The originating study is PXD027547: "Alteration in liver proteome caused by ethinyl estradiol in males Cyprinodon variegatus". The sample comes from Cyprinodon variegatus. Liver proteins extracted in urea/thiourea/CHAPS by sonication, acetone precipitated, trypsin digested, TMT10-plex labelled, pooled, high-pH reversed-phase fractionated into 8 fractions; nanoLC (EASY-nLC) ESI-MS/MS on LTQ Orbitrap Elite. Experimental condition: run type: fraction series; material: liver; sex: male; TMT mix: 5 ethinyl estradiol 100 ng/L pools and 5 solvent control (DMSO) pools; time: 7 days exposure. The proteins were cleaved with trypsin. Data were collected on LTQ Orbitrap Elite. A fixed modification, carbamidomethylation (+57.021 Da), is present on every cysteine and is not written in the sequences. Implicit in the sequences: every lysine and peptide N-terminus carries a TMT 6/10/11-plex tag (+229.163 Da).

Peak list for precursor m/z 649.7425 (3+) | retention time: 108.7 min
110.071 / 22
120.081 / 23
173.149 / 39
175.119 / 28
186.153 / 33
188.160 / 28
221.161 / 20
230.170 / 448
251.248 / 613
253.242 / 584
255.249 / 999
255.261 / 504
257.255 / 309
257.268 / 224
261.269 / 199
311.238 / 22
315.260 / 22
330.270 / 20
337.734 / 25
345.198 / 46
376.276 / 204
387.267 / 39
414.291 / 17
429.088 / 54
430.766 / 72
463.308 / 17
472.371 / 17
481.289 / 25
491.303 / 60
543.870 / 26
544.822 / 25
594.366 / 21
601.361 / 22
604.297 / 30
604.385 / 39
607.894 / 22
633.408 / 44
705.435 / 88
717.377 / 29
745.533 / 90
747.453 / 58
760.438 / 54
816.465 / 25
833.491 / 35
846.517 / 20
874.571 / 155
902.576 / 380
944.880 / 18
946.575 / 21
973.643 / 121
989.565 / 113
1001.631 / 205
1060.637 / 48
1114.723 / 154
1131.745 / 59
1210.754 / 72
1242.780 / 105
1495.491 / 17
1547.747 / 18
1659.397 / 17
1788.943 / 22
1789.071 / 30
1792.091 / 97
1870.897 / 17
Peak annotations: 376.276 = y1 | 491.303 = y2 | 604.385 = y3 | 705.435 = y4 | 833.491 = y5 | 946.575 = y6 | 337.734 = b2²⁺ | 387.267 = b3²⁺ | 902.576 = b4 | 1001.631 = b5 | 1114.723 = b6 | 1242.780 = b7 | 816.465 = y5-NH3 | 745.533 = a3 | 874.571 = a4 | 973.643 = a5 | 230.170 = whole tag
Call: SKVEVLQTLDK [0.99]
Mods: only the fixed ones
Elemental formula: C79[13C]12H158N17[15N]3O25
Explained intensity: 31%
Backbone bonds with an ion: 9 of 10